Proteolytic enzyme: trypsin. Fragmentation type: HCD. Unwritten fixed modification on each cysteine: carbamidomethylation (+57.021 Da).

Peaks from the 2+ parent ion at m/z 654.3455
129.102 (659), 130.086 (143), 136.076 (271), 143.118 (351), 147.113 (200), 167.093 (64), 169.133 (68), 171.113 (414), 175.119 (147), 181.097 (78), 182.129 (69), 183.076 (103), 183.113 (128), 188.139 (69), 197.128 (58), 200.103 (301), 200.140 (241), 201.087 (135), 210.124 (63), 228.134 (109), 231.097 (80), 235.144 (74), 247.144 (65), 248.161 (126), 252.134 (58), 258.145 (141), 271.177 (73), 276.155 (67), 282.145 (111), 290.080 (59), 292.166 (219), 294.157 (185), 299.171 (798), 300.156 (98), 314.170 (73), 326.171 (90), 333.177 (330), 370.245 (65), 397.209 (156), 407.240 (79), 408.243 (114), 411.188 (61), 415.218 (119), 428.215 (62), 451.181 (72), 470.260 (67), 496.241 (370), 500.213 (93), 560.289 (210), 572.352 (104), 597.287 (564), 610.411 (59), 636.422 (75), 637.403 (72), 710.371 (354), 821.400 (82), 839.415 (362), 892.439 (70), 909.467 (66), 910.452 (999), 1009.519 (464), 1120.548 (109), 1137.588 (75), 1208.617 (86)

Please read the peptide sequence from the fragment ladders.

Precursor neutral mass is 1306.676 Da (m/z 654.3455, charge state 2+).

y series from the C-terminal end, starting value H2O + H+ (19.018):
y1 147.113: +128.095 = K
y2 276.155: +129.042 = perhaps E
y3 333.177: +57.022 = G
y4 496.241: +163.064 = Y
y5 597.287: +101.046 = T
y6 710.371: +113.084 = L/I
y7 839.415: +129.044 = E
y8 910.452: +71.037 = A
y9 1009.519: +99.067 = V
y10 1137.588: +128.069 = Q
y11 1208.617: +71.029 = A
Delta (MH+ - last y): 99.07 = V

b series, N-terminal residue first, counted from a proton (1.007):
b2 171.113: +170.106 = tentatively A + V, or G + L/I, order unknown
b3 299.171: +128.058 = Q

That gives VAQVAELTYG(129.042 Da)K; these steps do not settle the rest. Each L may be isoleucine.

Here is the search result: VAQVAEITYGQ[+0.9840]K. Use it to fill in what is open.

- Q[+0.9840]: calculated 129.043, observed 129.042
The whole peptide comes to 1306.677 Da, against 1306.676 measured.

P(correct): 99%
Annotation: 910.452 y8 | 299.171 b3 | 129.102 y1-H2O | 597.287 y5 | 1009.519 y9 | 171.113 b2 | 496.241 y4 | 839.415 y7 | 710.371 y6 | 143.118 a2 | 333.177 y3 | 200.103 internal-AQ | 136.076 immonium Y | 200.140 internal-QV-CO | 560.289 y10-H2O++ | 147.113 y1 | 130.086 y1-NH3 | 258.145 y2-H2O | 201.087 internal-AE | 415.218 internal-AEIT | 282.145 b3-NH3 | 1120.548 y10-NH3 | 228.134 internal-QV | 183.076 internal-AE-H2O | 300.156 internal-VAE | 1208.617 y11 | 821.400 y7-H2O | 1137.588 y10 | 271.177 a3 | 314.170 internal-AEI | 451.181 internal-TYGQ[+0.9840] | 892.439 y8-H2O | 276.155 y2 | 428.215 internal-QVAE